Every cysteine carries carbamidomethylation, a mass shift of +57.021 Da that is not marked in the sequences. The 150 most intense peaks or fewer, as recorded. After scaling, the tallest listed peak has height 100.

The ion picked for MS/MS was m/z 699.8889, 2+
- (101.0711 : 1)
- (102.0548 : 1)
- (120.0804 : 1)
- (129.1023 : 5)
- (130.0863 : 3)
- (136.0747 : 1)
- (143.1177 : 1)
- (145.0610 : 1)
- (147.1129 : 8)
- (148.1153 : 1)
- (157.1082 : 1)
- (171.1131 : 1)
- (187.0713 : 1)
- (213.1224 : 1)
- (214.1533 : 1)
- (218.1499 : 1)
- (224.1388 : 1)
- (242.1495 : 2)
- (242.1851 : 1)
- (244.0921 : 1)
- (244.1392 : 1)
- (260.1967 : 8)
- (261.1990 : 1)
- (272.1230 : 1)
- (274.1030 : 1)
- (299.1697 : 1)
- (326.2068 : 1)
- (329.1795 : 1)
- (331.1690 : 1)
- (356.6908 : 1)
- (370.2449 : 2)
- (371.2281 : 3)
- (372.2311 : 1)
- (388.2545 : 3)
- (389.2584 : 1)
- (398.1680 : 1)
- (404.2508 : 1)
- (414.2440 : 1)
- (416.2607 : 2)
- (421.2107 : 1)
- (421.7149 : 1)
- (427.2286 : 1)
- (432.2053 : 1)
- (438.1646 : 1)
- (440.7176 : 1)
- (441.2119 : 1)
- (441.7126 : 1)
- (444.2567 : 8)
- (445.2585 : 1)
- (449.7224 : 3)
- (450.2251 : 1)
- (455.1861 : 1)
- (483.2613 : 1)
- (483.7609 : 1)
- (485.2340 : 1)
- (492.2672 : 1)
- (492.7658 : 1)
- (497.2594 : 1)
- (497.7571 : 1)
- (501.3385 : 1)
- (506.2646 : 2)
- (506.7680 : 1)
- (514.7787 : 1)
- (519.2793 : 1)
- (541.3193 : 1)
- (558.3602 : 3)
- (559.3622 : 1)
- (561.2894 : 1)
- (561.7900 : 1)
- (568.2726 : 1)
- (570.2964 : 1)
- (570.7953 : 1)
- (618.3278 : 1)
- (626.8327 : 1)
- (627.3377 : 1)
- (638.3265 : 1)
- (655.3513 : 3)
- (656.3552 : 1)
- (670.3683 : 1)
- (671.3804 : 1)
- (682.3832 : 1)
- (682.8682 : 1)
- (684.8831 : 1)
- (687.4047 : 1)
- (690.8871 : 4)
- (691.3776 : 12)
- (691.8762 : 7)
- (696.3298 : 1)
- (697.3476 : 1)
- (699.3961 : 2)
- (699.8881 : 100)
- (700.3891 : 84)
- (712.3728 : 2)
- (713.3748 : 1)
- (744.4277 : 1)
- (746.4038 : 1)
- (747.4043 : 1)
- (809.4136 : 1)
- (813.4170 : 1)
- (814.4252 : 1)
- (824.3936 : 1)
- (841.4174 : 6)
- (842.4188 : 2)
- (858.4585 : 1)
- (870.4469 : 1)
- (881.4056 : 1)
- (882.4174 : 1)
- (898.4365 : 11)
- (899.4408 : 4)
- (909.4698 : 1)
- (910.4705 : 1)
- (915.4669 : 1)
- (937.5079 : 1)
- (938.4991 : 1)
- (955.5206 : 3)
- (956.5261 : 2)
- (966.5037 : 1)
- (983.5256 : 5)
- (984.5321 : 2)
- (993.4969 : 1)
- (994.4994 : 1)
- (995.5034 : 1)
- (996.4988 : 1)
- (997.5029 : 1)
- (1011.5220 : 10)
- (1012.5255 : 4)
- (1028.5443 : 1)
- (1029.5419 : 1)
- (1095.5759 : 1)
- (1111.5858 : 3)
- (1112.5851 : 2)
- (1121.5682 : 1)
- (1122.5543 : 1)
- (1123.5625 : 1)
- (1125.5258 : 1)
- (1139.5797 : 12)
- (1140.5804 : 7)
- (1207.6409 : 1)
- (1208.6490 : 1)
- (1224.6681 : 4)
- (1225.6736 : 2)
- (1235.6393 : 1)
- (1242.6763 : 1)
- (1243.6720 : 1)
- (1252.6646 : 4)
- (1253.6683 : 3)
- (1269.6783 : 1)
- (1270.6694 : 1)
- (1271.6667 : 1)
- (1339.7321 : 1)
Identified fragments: 147.1129 y1, 260.1967 y2, 388.2545 y3, 501.3385 y4, 558.3602 y5, 687.4047 y6, 744.4277 y7, 955.5206 y9, 1242.6763 y12, 244.1392 b2, 331.1690 b3, 444.2567 b4, 655.3513 b6, 712.3728 b7, 356.6908 b7^2+, 841.4174 b8, 421.2107 b8^2+, 898.4365 b9, 449.7224 b9^2+, 1011.5220 b10, 506.2646 b10^2+, 1139.5797 b11, 570.2964 b11^2+, 1252.6646 b12, 626.8327 b12^2+, 129.1023 y1-H2O, 130.0863 y1-NH3, 242.1851 y2-H2O, 370.2449 y3-H2O, 371.2281 y3-NH3, 937.5079 y9-H2O, 938.4991 y9-NH3, 1224.6681 y12-H2O, 427.2286 b4-NH3, 638.3265 b6-NH3, 824.3936 b8-NH3, 881.4056 b9-NH3, 440.7176 b9-H2O^2+, 441.2119 b9-NH3^2+, 994.4994 b10-NH3, 497.2594 b10-H2O^2+, 1121.5682 b11-H2O, 1122.5543 b11-NH3, 561.2894 b11-H2O^2+, 1235.6393 b12-NH3, 618.3278 b12-NH3^2+, 416.2607 a4, 813.4170 a8, 870.4469 a9, 983.5256 a10, 1111.5858 a11, 690.8871 precursor-H2O^2+, 691.3776 precursor-NH3^2+, 699.8881 precursor^2+, 143.1177 internal GL-CO, 171.1131 internal GL, 187.0713 internal GE, 214.1533 internal LQ-CO, 242.1495 internal LQ, 244.0921 internal GEG, 299.1697 internal GLQ, 398.1680 internal PNGE, 455.1861 internal PNGEG, 568.2726 internal PNGEGL, 101.0711 immonium Q, 102.0548 immonium E, 148.1153 y1 iso1, 261.1990 y2 iso1, 372.2311 y3-NH3 iso1, 389.2584 y3 iso1, 421.7149 b8^2+ iso1, 441.7126 b9-NH3^2+ iso1, 445.2585 b4 iso1, 450.2251 b9^2+ iso1, 506.7680 b10^2+ iso1, 559.3622 y5 iso1, 561.7900 b11-H2O^2+ iso1, 570.7953 b11^2+ iso1, 627.3377 b12^2+ iso1, 656.3552 b6 iso1, 691.8762 precursor-NH3^2+ iso1, 700.3891 precursor^2+ iso1, 713.3748 b7 iso1, 814.4252 a8 iso1, 842.4188 b8 iso1, 899.4408 b9 iso1, 956.5261 y9 iso1, 984.5321 a10 iso1, 995.5034 b10-NH3 iso1, 1012.5255 b10 iso1, 1112.5851 a11 iso1, 1123.5625 b11-NH3 iso1, 1140.5804 b11 iso1, 1225.6736 y12-H2O iso1, 1243.6720 y12 iso1, 1253.6683 b12 iso1
Putative peptide: RSSLPNGEGLQLK [near certain]
Modifications: none | Molecular formula: C59H103N19O20 | Calculated monoisotopic mass: 1397.7627 Da | Error: +0.4 ppm | Neutral mass: 1397.763 Da
Likely interfering peptide: SGEESYNLDSVAK (2+), giving 145.0610 b2, 218.1499 y2, 274.1030 b3, 404.2508 y4, 519.2793 y5, 746.4038 y7, 909.4698 y8, 996.4988 y9

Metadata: Sample conditions: run type: standard. Fragmentation = HCD. Material: synthetic peptides.